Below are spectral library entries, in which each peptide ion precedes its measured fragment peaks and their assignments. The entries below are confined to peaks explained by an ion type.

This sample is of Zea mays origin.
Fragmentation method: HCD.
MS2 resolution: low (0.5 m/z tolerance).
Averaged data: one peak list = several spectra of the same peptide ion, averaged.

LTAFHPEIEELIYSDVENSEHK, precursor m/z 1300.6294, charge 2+
110.17 446 imm H
129.18 183 y1-H2O+
197.15 341 b2-H2O+
215.17 242 b2+
266.16 326 y2-H2O+
268.09 408 b3-H2O+
284.13 426 y2+
286.19 161 b3+
405.28 209 a4+
413.27 180 y3+
500.17 248 y4+
542.27 999 a5+
552.25 193 b5-H2O+
570.22 883 b5+
571.04 367 b5+ iso1
614.33 313 y5+
615.36 122 y5+ iso1
743.32 253 y6+
796.41 228 b7+
842.41 304 y7+
957.43 145 y8+
1044.44 169 y9+
1084.62 444 y18++
1158.12 165 y19++
1167.56 165 b10+
1168.50 124 b10+ iso1
1207.49 269 y10+
1208.44 231 y10+ iso1
1280.76 200 b11+
1291.86 538 prec-H2O++
1320.58 194 y11+
1393.71 205 b12+
1394.70 135 b12+ iso1
ID confidence: 99%

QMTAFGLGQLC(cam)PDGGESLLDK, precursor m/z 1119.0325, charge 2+
344.19 257 b3-NH3+
358.26 47 y3-NH3+
375.30 183 y3+
562.30 203 b5-NH3+
575.41 229 y5+
618.42 166 b6-H2O+
731.47 113 b7-H2O+
761.49 110 y7+
818.53 535 y8+
916.52 127 b9-H2O+ or y9-NH3+
1030.58 999 y10+
1031.58 473 y10+ iso1
1173.63 106 y11-NH3+
1190.64 533 y11+
1191.61 270 y11+ iso1
1303.70 287 y12+
1304.69 180 b12+
1414.78 93 y13-NH3+
1471.77 53 y14-NH3+
1488.78 419 y14+
1489.79 296 y14+ iso1
1658.90 233 y16+
1659.87 207 y16+ iso1
ID confidence: 99%

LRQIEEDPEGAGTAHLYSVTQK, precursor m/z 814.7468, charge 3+
147.19 126 y1+
257.23 105 y2-H2O+
258.26 121 y2-NH3+
376.34 133 y3+
511.36 74 b4+
562.48 67 y5+
584.39 73 b10++
640.54 269 b5+
641.56 124 b5+ iso1
667.08 101 y13++
725.51 215 y6+
769.49 110 b6+
777.41 314 y21+++
780.16 327 y15++
794.15 167 b15-H2O++
803.26 326 b15++
838.58 187 y7+
859.47 86 b16++
884.53 999 b7+
885.51 292 b7+ iso1
975.67 285 y8+
976.51 121 y8+ iso1
984.83 145 b18++
1025.21 96 b19-H2O++
1034.29 93 b19++
1046.59 69 y9+
1075.74 154 b20-H2O++
1110.61 104 b9+
1148.69 104 b21++
1167.75 72 b10+
1204.67 85 y11+
1238.76 68 b11+
1467.87 94 b14+
1468.88 90 b14+ iso1
ID confidence: 99%

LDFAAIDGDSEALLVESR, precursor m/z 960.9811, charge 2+
157.16 109 y1-H2O+
175.12 204 y1+
201.23 101 a2+
229.16 176 b2+
245.20 125 y2-NH3+
262.15 220 y2+
374.22 76 y3-NH3+
376.25 240 b3+
391.26 195 y3+
419.27 109 a4+
447.31 131 b4+
490.36 237 y4+
491.28 95 y4+ iso1
518.35 314 b5+
519.34 84 b5+ iso1
586.43 84 y5-NH3+
603.41 316 y5+
604.49 91 y5+ iso1
631.53 78 b6+
716.40 138 y6+
787.57 192 y7+
916.63 174 y8+
917.75 75 y8+ iso1
1003.63 370 y9+
1004.60 104 y9+ iso1
1118.58 142 y10+
1175.68 553 y11+
1176.70 274 y11+ iso1
1272.71 103 y12-H2O+
1290.71 999 y12+
1291.73 450 y12+ iso1
1403.82 594 y13+
1404.80 236 y13+ iso1
1474.87 279 y14+
1475.92 149 y14+ iso1
ID confidence: 99%

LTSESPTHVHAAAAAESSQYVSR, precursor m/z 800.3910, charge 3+
175.16 293 y1+
187.17 324 a2+
197.24 145 b2-H2O+
215.18 228 b2+
262.10 120 y2+
284.23 151 b3-H2O+
361.38 154 y3+
524.32 356 y4+
597.46 150 b6-H2O+
607.58 174 b12-H2O++
616.62 420 b12++
643.09 211 b13-H2O++
652.54 405 y5+
678.53 148 b14-H2O++
687.73 541 b14++
723.00 278 b15++
739.53 446 y6+
740.60 151 y6+ iso1
826.59 764 y7+
827.55 221 y7+ iso1
842.42 138 y16++
941.67 420 y18++
955.52 738 y8+
956.56 195 y8+ iso1
985.28 548 y19++
1026.63 817 y9+
1027.62 160 y9+ iso1
1049.83 166 y20++
1093.24 999 y21++
1097.62 632 y10+
1098.54 225 y10+ iso1
1168.60 447 y11+
1169.70 261 y11+ iso1
1239.66 411 y12+
1240.69 278 y12+ iso1
1310.87 346 y13+
1311.84 137 y13+ iso1
1447.84 404 y14+
1448.83 352 y14+ iso1
ID confidence: 99%